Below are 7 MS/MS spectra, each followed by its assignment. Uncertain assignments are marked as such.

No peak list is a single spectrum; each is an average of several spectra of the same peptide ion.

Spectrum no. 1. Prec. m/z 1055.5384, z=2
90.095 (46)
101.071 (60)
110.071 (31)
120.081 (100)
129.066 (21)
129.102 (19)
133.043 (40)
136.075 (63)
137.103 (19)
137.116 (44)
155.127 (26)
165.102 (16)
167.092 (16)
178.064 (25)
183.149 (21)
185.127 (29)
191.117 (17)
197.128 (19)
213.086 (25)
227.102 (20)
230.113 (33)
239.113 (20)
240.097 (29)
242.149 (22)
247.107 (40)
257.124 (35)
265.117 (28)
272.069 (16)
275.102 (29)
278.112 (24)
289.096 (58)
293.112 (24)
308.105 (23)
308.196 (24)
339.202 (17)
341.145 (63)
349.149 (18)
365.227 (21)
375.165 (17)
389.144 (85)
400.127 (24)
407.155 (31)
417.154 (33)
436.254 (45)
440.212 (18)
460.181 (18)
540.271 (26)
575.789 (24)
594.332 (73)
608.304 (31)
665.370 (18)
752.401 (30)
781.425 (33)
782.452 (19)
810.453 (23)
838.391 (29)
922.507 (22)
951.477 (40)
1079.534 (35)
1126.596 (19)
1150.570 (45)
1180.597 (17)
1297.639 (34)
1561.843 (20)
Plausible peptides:
1. EYNAAPPLQGFGISAPDQVK(+8), high
Calculated monoisotopic mass: 2109.0622 Da; Species: Escherichia coli
What each peak is:
90.095 (46) = ?
101.071 (60) = imm(Q)
110.071 (31) = ?
120.081 (100) = imm(F)
129.066 (21) = ?
129.102 (19) = ?
133.043 (40) = ?
136.075 (63) = imm(Y)
137.103 (19) = ?
137.116 (44) = y1-H2O
155.127 (26) = y1
165.102 (16) = ?
167.092 (16) = ?
178.064 (25) = ?
183.149 (21) = ?
185.127 (29) = ?
191.117 (17) = ?
197.128 (19) = ?
213.086 (25) = ?
227.102 (20) = ?
230.113 (33) = ?
239.113 (20) = ?
240.097 (29) = ?
242.149 (22) = ?
247.107 (40) = ?
257.124 (35) = int. NAA
265.117 (28) = a2
272.069 (16) = ?
275.102 (29) = b2-H2O
278.112 (24) = ?
289.096 (58) = ?
293.112 (24) = b2
308.105 (23) = ?
308.196 (24) = int. PPL
339.202 (17) = int. PLQ
341.145 (63) = int. PDQ
349.149 (18) = int. YNA
365.227 (21) = y3-NH3
375.165 (17) = ?
389.144 (85) = b3-H2O
400.127 (24) = ?
407.155 (31) = b3
417.154 (33) = ?
436.254 (45) = int. PPLQ
440.212 (18) = int. PDQV
460.181 (18) = b4-H2O
540.271 (26) = ?
575.789 (24) = ?
594.332 (73) = y5
608.304 (31) = ?
665.370 (18) = y6
752.401 (30) = y7
781.425 (33) = y15 2+
782.452 (19) = ?
810.453 (23) = ?
838.391 (29) = ?
922.507 (22) = y9
951.477 (40) = ?
1079.534 (35) = ?
1126.596 (19) = y11
1150.570 (45) = ?
1180.597 (17) = ?
1297.639 (34) = ?
1561.843 (20) = y15

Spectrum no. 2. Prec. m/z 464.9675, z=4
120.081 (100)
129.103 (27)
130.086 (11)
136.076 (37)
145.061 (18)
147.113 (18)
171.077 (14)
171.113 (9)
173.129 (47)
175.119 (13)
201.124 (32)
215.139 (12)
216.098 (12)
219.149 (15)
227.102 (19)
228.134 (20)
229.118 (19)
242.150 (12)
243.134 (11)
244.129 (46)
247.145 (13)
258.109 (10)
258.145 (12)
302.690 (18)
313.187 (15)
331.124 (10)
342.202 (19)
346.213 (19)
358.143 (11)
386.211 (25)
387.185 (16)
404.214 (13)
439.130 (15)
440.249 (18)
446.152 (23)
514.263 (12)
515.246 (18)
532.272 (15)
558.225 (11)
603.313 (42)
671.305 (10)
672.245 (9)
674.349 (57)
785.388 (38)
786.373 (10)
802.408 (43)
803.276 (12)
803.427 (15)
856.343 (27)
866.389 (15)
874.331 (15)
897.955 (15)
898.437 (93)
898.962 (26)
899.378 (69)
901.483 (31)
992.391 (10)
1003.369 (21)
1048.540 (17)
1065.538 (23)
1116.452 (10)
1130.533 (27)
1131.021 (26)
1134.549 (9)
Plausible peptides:
1. QEC(cam)YDLFVQAAQQEK, very high
Calculated monoisotopic mass: 1855.8411 Da; Species: Escherichia coli
What each peak is:
120.081 (100) = imm(F)
129.103 (27) = y1-H2O
130.086 (11) = y1-NH3
136.076 (37) = imm(Y)
145.061 (18) = ?
147.113 (18) = y1
171.077 (14) = ?
171.113 (9) = ?
173.129 (47) = ?
175.119 (13) = ?
201.124 (32) = ?
215.139 (12) = ?
216.098 (12) = ?
219.149 (15) = ?
227.102 (19) = ?
228.134 (20) = ?
229.118 (19) = ?
242.150 (12) = ?
243.134 (11) = ?
244.129 (46) = ?
247.145 (13) = ?
258.109 (10) = b2
258.145 (12) = y2-H2O
302.690 (18) = ?
313.187 (15) = ?
331.124 (10) = ?
342.202 (19) = ?
346.213 (19) = ?
358.143 (11) = ?
386.211 (25) = y3-H2O
387.185 (16) = y3-NH3
404.214 (13) = y3
439.130 (15) = int. C(cam)YD
440.249 (18) = ?
446.152 (23) = ?
514.263 (12) = y4-H2O
515.246 (18) = y4-NH3
532.272 (15) = y4
558.225 (11) = ?
603.313 (42) = y5
671.305 (10) = ?
672.245 (9) = ?
674.349 (57) = y6
785.388 (38) = y7-NH3
786.373 (10) = ?
802.408 (43) = y7
803.276 (12) = ?
803.427 (15) = ?
856.343 (27) = ?
866.389 (15) = ?
874.331 (15) = ?
897.955 (15) = ?
898.437 (93) = ?
898.962 (26) = ?
899.378 (69) = ?
901.483 (31) = y8
992.391 (10) = ?
1003.369 (21) = ?
1048.540 (17) = y9
1065.538 (23) = ?
1116.452 (10) = ?
1130.533 (27) = ?
1131.021 (26) = ?
1134.549 (9) = ?

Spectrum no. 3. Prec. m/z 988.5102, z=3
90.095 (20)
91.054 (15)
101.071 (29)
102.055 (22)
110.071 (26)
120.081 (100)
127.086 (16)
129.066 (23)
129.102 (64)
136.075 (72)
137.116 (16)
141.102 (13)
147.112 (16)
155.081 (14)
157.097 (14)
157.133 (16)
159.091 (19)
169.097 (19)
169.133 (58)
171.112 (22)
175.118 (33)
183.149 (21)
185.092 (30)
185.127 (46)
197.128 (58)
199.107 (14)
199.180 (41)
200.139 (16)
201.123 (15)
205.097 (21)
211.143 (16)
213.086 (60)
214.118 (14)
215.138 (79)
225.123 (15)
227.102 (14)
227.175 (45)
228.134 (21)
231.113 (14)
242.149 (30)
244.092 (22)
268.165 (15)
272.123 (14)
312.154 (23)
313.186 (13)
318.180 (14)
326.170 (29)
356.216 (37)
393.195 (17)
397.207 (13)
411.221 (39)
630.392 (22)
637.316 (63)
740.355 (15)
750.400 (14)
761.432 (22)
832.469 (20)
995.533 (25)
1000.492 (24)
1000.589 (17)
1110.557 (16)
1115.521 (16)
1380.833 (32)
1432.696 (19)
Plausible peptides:
1. EITPVNIEEELK(+8)SSYLDYAMSVIVGR, low
What each peak is:
90.095 (20) = ?
91.054 (15) = ?
101.071 (29) = ?
102.055 (22) = a1
110.071 (26) = ?
120.081 (100) = ?
127.086 (16) = ?
129.066 (23) = ?
129.102 (64) = ?
136.075 (72) = imm(Y)
137.116 (16) = ?
141.102 (13) = ?
147.112 (16) = ?
155.081 (14) = ?
157.097 (14) = ?
157.133 (16) = ?
159.091 (19) = ?
169.097 (19) = ?
169.133 (58) = ?
171.112 (22) = ?
175.118 (33) = y1
183.149 (21) = ?
185.092 (30) = ?
185.127 (46) = ?
197.128 (58) = ?
199.107 (14) = ?
199.180 (41) = ?
200.139 (16) = ?
201.123 (15) = ?
205.097 (21) = ?
211.143 (16) = ?
213.086 (60) = ?
214.118 (14) = ?
215.138 (79) = a2
225.123 (15) = b2-H2O
227.102 (14) = ?
227.175 (45) = ?
228.134 (21) = ?
231.113 (14) = ?
242.149 (30) = ?
244.092 (22) = ?
268.165 (15) = ?
272.123 (14) = ?
312.154 (23) = ?
313.186 (13) = ?
318.180 (14) = ?
326.170 (29) = b3-H2O
356.216 (37) = ?
393.195 (17) = ?
397.207 (13) = ?
411.221 (39) = ?
630.392 (22) = y6
637.316 (63) = b6-NH3
740.355 (15) = ?
750.400 (14) = b7-NH3
761.432 (22) = y7
832.469 (20) = y8
995.533 (25) = y9
1000.492 (24) = ?
1000.589 (17) = ?
1110.557 (16) = y10
1115.521 (16) = ?
1380.833 (32) = ?
1432.696 (19) = ?

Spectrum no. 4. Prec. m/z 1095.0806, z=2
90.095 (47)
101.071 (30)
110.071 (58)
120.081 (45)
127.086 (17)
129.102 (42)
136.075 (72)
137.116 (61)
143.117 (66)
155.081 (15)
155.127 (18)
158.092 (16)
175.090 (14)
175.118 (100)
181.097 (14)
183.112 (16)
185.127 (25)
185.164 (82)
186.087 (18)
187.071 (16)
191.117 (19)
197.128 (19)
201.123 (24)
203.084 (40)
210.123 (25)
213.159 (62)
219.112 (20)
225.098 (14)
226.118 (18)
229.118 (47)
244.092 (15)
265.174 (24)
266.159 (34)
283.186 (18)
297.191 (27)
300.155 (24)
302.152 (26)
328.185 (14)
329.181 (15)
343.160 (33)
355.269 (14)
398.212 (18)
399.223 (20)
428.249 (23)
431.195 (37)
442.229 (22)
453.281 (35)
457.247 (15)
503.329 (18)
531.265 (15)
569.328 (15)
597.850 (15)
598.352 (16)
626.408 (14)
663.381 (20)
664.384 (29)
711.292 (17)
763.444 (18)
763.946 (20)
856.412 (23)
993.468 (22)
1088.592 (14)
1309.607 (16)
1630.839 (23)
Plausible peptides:
1. IVGIDAVVLSTQHSEEIDQK(+8), high
Calculated monoisotopic mass: 2188.1467 Da; Species: Escherichia coli
What each peak is:
90.095 (47) = ?
101.071 (30) = imm(Q)
110.071 (58) = imm(H)
120.081 (45) = ?
127.086 (17) = ?
129.102 (42) = ?
136.075 (72) = ?
137.116 (61) = y1-H2O
143.117 (66) = ?
155.081 (15) = ?
155.127 (18) = y1
158.092 (16) = ?
175.090 (14) = ?
175.118 (100) = ?
181.097 (14) = ?
183.112 (16) = ?
185.127 (25) = ?
185.164 (82) = a2
186.087 (18) = ?
187.071 (16) = ?
191.117 (19) = ?
197.128 (19) = ?
201.123 (24) = ?
203.084 (40) = ?
210.123 (25) = ?
213.159 (62) = b2
219.112 (20) = ?
225.098 (14) = ?
226.118 (18) = ?
229.118 (47) = ?
244.092 (15) = ?
265.174 (24) = y2-H2O
266.159 (34) = y2-NH3
283.186 (18) = y2
297.191 (27) = ?
300.155 (24) = int. IDA
302.152 (26) = ?
328.185 (14) = ?
329.181 (15) = ?
343.160 (33) = ?
355.269 (14) = ?
398.212 (18) = y3
399.223 (20) = int. IDAV
428.249 (23) = ?
431.195 (37) = ?
442.229 (22) = ?
453.281 (35) = ?
457.247 (15) = ?
503.329 (18) = ?
531.265 (15) = ?
569.328 (15) = b6
597.850 (15) = ?
598.352 (16) = ?
626.408 (14) = ?
663.381 (20) = ?
664.384 (29) = ?
711.292 (17) = ?
763.444 (18) = ?
763.946 (20) = ?
856.412 (23) = y7
993.468 (22) = y8
1088.592 (14) = ?
1309.607 (16) = y11
1630.839 (23) = ?

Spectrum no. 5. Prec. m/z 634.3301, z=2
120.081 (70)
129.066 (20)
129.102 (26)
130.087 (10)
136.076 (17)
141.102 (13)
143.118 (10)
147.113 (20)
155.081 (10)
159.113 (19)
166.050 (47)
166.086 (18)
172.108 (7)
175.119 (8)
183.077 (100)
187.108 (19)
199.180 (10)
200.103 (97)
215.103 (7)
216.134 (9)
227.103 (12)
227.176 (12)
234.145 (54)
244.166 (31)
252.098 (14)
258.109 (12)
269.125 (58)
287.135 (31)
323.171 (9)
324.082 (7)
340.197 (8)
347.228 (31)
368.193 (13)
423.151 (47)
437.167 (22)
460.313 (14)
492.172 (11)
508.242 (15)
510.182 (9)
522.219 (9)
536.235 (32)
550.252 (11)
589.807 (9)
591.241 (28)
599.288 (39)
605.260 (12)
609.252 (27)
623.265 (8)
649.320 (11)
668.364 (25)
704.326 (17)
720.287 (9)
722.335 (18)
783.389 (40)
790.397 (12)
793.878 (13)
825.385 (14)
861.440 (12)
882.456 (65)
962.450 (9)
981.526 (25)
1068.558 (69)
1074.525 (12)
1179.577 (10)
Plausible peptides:
1. AQSVVDY(no2)LISK, very high
Calculated monoisotopic mass: 1266.6456 Da; Species: Escherichia coli
What each peak is:
120.081 (70) = ?
129.066 (20) = ?
129.102 (26) = y1-H2O
130.087 (10) = y1-NH3
136.076 (17) = imm(Y)
141.102 (13) = ?
143.118 (10) = ?
147.113 (20) = y1
155.081 (10) = ?
159.113 (19) = int. SV-CO
166.050 (47) = ?
166.086 (18) = ?
172.108 (7) = a2
175.119 (8) = ?
183.077 (100) = b2-NH3
187.108 (19) = int. SV
199.180 (10) = int. LI-CO
200.103 (97) = b2
215.103 (7) = int. VD
216.134 (9) = y2-H2O
227.103 (12) = ?
227.176 (12) = int. LI
234.145 (54) = y2
244.166 (31) = ?
252.098 (14) = ?
258.109 (12) = ?
269.125 (58) = b3-H2O
287.135 (31) = b3
323.171 (9) = ?
324.082 (7) = int. DY(no2)
340.197 (8) = ?
347.228 (31) = y3
368.193 (13) = b4-H2O
423.151 (47) = int. VDY(no2)
437.167 (22) = int. DY(no2)L
460.313 (14) = y4
492.172 (11) = ?
508.242 (15) = ?
510.182 (9) = ?
522.219 (9) = int. VVDY(no2)
536.235 (32) = int. VDY(no2)L
550.252 (11) = int. DY(no2)LI
589.807 (9) = y10-H2O 2+
591.241 (28) = ?
599.288 (39) = ?
605.260 (12) = ?
609.252 (27) = ?
623.265 (8) = ?
649.320 (11) = ?
668.364 (25) = y5
704.326 (17) = ?
720.287 (9) = ?
722.335 (18) = ?
783.389 (40) = y6
790.397 (12) = ?
793.878 (13) = ?
825.385 (14) = ?
861.440 (12) = ?
882.456 (65) = y7
962.450 (9) = ?
981.526 (25) = y8
1068.558 (69) = y9
1074.525 (12) = ?
1179.577 (10) = ?

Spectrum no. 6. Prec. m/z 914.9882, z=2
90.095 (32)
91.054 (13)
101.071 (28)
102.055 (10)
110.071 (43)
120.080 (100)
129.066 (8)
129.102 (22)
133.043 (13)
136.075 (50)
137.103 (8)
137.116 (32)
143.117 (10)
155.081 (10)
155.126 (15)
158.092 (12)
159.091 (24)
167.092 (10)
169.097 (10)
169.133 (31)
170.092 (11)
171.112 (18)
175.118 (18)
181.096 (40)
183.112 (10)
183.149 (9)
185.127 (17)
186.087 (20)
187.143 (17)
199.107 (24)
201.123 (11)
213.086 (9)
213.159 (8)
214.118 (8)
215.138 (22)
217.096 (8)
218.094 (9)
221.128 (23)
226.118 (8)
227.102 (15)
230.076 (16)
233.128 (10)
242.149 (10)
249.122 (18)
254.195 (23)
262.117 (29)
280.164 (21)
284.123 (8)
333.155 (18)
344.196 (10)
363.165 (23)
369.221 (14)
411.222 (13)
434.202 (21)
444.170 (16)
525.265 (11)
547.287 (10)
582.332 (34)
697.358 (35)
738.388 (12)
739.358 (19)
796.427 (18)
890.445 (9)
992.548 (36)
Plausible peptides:
1. ITFNAPTVPVVN(deam)NVDVK(deam), very low
2. ITFNAPTVPVVNN(deam)VDVK(deam), very low
What each peak is, assuming the first:
90.095 (32) = ?
91.054 (13) = ?
101.071 (28) = ?
102.055 (10) = ?
110.071 (43) = ?
120.080 (100) = imm(F)
129.066 (8) = ?
129.102 (22) = ?
133.043 (13) = ?
136.075 (50) = ?
137.103 (8) = ?
137.116 (32) = ?
143.117 (10) = ?
155.081 (10) = ?
155.126 (15) = ?
158.092 (12) = ?
159.091 (24) = ?
167.092 (10) = ?
169.097 (10) = ?
169.133 (31) = ?
170.092 (11) = ?
171.112 (18) = ?
175.118 (18) = ?
181.096 (40) = ?
183.112 (10) = ?
183.149 (9) = ?
185.127 (17) = ?
186.087 (20) = ?
187.143 (17) = a2
199.107 (24) = ?
201.123 (11) = ?
213.086 (9) = ?
213.159 (8) = ?
214.118 (8) = ?
215.138 (22) = b2
217.096 (8) = ?
218.094 (9) = ?
221.128 (23) = ?
226.118 (8) = ?
227.102 (15) = ?
230.076 (16) = ?
233.128 (10) = ?
242.149 (10) = ?
249.122 (18) = ?
254.195 (23) = ?
262.117 (29) = ?
280.164 (21) = ?
284.123 (8) = ?
333.155 (18) = ?
344.196 (10) = b3-H2O
363.165 (23) = ?
369.221 (14) = ?
411.222 (13) = ?
434.202 (21) = ?
444.170 (16) = ?
525.265 (11) = ?
547.287 (10) = b5
582.332 (34) = ?
697.358 (35) = ?
738.388 (12) = ?
739.358 (19) = ?
796.427 (18) = ?
890.445 (9) = ?
992.548 (36) = ?

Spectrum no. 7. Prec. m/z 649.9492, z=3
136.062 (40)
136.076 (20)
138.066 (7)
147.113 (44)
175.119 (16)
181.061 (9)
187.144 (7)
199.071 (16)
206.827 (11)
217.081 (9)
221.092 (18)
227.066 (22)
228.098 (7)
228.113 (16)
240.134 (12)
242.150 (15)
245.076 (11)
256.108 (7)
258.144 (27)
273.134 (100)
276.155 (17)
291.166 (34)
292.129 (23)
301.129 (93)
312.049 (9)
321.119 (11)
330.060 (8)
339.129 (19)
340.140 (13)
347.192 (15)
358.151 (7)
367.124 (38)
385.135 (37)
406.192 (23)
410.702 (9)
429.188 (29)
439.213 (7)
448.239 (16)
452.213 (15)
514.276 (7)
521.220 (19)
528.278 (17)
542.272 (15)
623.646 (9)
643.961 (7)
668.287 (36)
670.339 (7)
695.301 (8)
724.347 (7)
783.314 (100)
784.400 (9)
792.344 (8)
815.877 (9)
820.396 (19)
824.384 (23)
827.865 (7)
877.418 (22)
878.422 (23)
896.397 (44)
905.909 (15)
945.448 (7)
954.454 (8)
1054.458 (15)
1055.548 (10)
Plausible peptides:
1. NVT(ph)VREDGTIDFDDGSK, high
Calculated monoisotopic mass: 1946.8259 Da; Species: Escherichia coli
What each peak is:
136.062 (40) = ?
136.076 (20) = ?
138.066 (7) = ?
147.113 (44) = y1
175.119 (16) = ?
181.061 (9) = ?
187.144 (7) = ?
199.071 (16) = ?
206.827 (11) = ?
217.081 (9) = ?
221.092 (18) = ?
227.066 (22) = ?
228.098 (7) = ?
228.113 (16) = ?
240.134 (12) = ?
242.150 (15) = ?
245.076 (11) = ?
256.108 (7) = ?
258.144 (27) = ?
273.134 (100) = ?
276.155 (17) = ?
291.166 (34) = y3
292.129 (23) = ?
301.129 (93) = ?
312.049 (9) = ?
321.119 (11) = ?
330.060 (8) = ?
339.129 (19) = ?
340.140 (13) = ?
347.192 (15) = ?
358.151 (7) = ?
367.124 (38) = ?
385.135 (37) = ?
406.192 (23) = y4
410.702 (9) = ?
429.188 (29) = ?
439.213 (7) = ?
448.239 (16) = ?
452.213 (15) = ?
514.276 (7) = ?
521.220 (19) = y5
528.278 (17) = ?
542.272 (15) = ?
623.646 (9) = ?
643.961 (7) = ?
668.287 (36) = y6
670.339 (7) = ?
695.301 (8) = ?
724.347 (7) = ?
783.314 (100) = y7
784.400 (9) = ?
792.344 (8) = ?
815.877 (9) = ?
820.396 (19) = ?
824.384 (23) = ?
827.865 (7) = ?
877.418 (22) = ?
878.422 (23) = ?
896.397 (44) = y8
905.909 (15) = ?
945.448 (7) = ?
954.454 (8) = b9-H3PO4
1054.458 (15) = y10
1055.548 (10) = ?

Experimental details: The sample was prepared from Escherichia coli. Method used for fragmentation: HCD.